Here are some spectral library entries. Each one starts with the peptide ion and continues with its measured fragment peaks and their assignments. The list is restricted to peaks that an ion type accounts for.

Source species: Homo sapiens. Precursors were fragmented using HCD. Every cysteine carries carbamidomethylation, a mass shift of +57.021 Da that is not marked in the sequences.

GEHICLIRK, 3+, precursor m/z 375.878
102.056:14 [immonium E]
110.072:100 [immonium H]
129.103:38 [y1-18]
130.087:21 [y1-17]
133.043:12 [immonium C(cam)]
147.113:35 [y1]
159.077:32 [a2]
187.071:8 [b2]
208.652:3 [y3(2+)]
223.156:33 [int(HI-28)]
249.099:15 [int(EH-18)]
251.151:21 [int(HI)]
267.108:3 [int(EH)]
286.187:4 [y2-17]
303.214:21 [y2]
306.119:9 [b3-18]
313.857:26 [y7(3+)]
314.191:28 [y7(3+) 13C]
324.131:29 [b3]
345.213:14 [y5(2+)]
399.273:4 [y3-17]
401.752:4 [y6(2+)]
409.217:3 [a4]
416.298:39 [y3]
437.216:7 [b4]
470.284:20 [y7(2+)]
470.785:21 [y7(2+) 13C]
512.359:3 [y4-17]
525.799:3 [y8-18(2+)]
529.383:21 [y4]
597.242:7 [b5]
672.385:3 [y5-17]
689.414:32 [y5]
802.495:12 [y6]
Reliability: 0.99

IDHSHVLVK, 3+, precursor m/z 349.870
110.072:57 [immonium H]
129.103:100 [y1-18]
130.087:63 [y1-17]
147.113:72 [y1]
201.124:4 [a2]
228.171:3 [y2-18]
246.182:26 [y2]
273.832:4 [y7(3+)]
295.636:3 [b5(2+)]
322.115:4 [int(DHS-18)]
324.166:14 [int(SHV)]
340.126:8 [int(DHS)]
345.171:8 [b6(2+)]
359.265:12 [y3]
401.239:3 [y7-18(2+)]
410.243:8 [y7(2+)]
437.249:12 [int(SHVL)]
458.332:4 [y4]
458.754:4 [y8-18(2+)]
467.758:12 [y8(2+)]
477.186:17 [int(DHSH)]
590.265:9 [b5]
661.338:3 [a6]
682.423:13 [y6]
689.336:19 [b6]
Reliability: 0.99

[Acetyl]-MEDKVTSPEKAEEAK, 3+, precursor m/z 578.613
102.055:52 [immonium E]
104.053:39 [immonium M]
129.102:100 [y1-18]
130.087:19 [y1-17]
146.063:54 [a1]
147.113:24 [y1]
161.092:23 [int(TS-28)]
171.076:16 [int(TS-18)]
174.059:42 [b1]
185.092:17 [int(SP)]
189.088:14 [int(TS)]
218.150:52 [y2]
244.130:11 [int(DK)]
347.193:10 [y3]
355.199:14 [int(PEK)]
451.234:35 [y8(2+)]
494.751:14 [y9(2+)]
547.274:33 [y5]
572.612:12 [p-18(3+)]
594.811:15 [y11(2+)]
645.290:15 [b5]
658.858:16 [y12(2+)]
675.366:26 [y6]
716.368:18 [y13(2+)]
746.337:13 [b6]
758.850:11 [b13(2+)]
771.888:11 [y14-18(2+)]
772.391:14 [y14-18(2+) 13C]
780.890:40 [y14(2+)]
804.411:12 [y7]
815.360:12 [b7-18]
901.461:26 [y8]
1089.546:18 [y10]
1188.605:9 [y11]
Reliability: 0.99

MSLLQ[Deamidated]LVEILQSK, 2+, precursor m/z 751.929
101.072:8 [immonium Q]
102.056:14 [immonium E]
104.053:26 [immonium M]
129.102:17 [y1-18]
130.086:7 [y1-17]
147.113:19 [y1]
173.129:14 [int(SL-28)]
185.165:8 [int(LV-28)]
191.085:19 [a2]
199.181:27 [int(LL-28)]
201.070:30 [b2-18]
201.124:21 [int(SL)]
213.160:10 [int(LV)]
215.139:18 [int(LQ[Deamidated]-28)]
219.080:39 [b2]
227.176:24 [int(LL)]
229.119:9 [int(VE)]
234.146:26 [y2]
242.150:10 [int(LQ)]
243.134:30 [int(LQ[Deamidated])]
314.154:100 [b3-18]
314.207:11 [int(SLL)]
332.164:58 [b3]
342.202:21 [int(Q[Deamidated]LV)]
344.194:18 [y3-18]
345.175:14 [y3-17]
356.220:19 [int(LLQ[Deamidated])]
362.204:31 [y3]
417.255:12 [a4]
443.252:11 [int(SLLQ[Deamidated])]
445.249:10 [b4]
455.288:14 [int(LQ[Deamidated]LV)]
471.248:8 [int(Q[Deamidated]LVE)]
475.289:40 [y4]
574.291:10 [b5]
588.373:27 [y5]
687.380:8 [b6]
717.415:50 [y6]
816.484:57 [y7]
929.569:60 [y8]
1058.611:69 [y9]
1171.697:30 [y10]
1284.785:8 [y11]
Reliability: 0.99